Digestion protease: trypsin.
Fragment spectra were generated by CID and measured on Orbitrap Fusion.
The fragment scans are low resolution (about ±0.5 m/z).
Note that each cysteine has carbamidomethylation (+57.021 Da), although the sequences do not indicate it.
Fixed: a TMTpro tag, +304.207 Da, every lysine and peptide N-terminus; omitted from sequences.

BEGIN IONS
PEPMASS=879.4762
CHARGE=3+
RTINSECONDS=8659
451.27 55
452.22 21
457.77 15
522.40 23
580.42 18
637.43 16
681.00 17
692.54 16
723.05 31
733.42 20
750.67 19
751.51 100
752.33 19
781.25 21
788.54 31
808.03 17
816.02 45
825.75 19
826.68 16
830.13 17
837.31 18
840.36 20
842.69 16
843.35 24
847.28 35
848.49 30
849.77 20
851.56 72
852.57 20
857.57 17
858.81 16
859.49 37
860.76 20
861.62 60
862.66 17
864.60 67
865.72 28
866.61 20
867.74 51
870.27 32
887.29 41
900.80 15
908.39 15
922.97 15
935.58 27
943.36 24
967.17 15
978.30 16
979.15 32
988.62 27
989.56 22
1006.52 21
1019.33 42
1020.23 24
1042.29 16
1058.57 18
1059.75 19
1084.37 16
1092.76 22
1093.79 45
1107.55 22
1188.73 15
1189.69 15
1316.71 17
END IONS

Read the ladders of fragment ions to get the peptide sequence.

The precursor appears at m/z 879.4762 with charge 3+; its neutral mass is 2635.407 Da.

y ladder (C-terminus first), start = water + proton (19.018):
y1 451.27: +432.25 = K(+304.21)
y2 522.40: +71.13 = A
y3 637.43: +115.03 = D
y4 751.51: +114.08 = N
y5 864.60: +113.09 = L/I
y6 935.58: +70.98 = A
y7 1006.52: +70.94 = A
How far from the last y ion to MH+? 1629.89 = a stretch of undetermined residues

Start at 1.007 (a proton) and follow the b series from the N-terminus:
b? 788.54: +787.53 = a stretch of undetermined residues
b? 859.49: +70.95 = A
b? 988.62: +129.13 = E
b? 1059.75: +71.13 = A
b? 1188.73: +128.98 = E
b? 1316.71: +127.98 = Q

From b 1316.71, y 1006.52 and the neutral mass: 314.19 = perhaps Q + W (order unknown)

These steps get as far as {787.53}AEAEQ{314.19}AALNDAK, leaving the gaps open. Read L as L or I.

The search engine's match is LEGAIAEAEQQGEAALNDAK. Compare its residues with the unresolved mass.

(tmtpro)-LEGAI accounts for the 787.53 gap (calc. 787.476).
QGE accounts for the 314.19 gap (calc. 314.123).
Total: 2635.395 Da calculated, 2635.407 Da from the precursor.

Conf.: very high, 99%
Ion assignments: 451.27 is y1, 452.22 is y1 isotope, 522.40 is y2, 637.43 is y3, 723.05 is b11++, 733.42 is y4-H2O, 751.51 is y4, 752.33 is y4 isotope, 788.54 is b5, 816.02 is b13++, 851.56 is b14++, 859.49 is b6, 864.60 is y5, 865.72 is y5 isotope, 887.29 is b15++, 935.58 is y6, 988.62 is b7, 1006.52 is y7, 1059.75 is b8, 1093.79 is b19++, 1188.73 is b9, 1316.71 is b10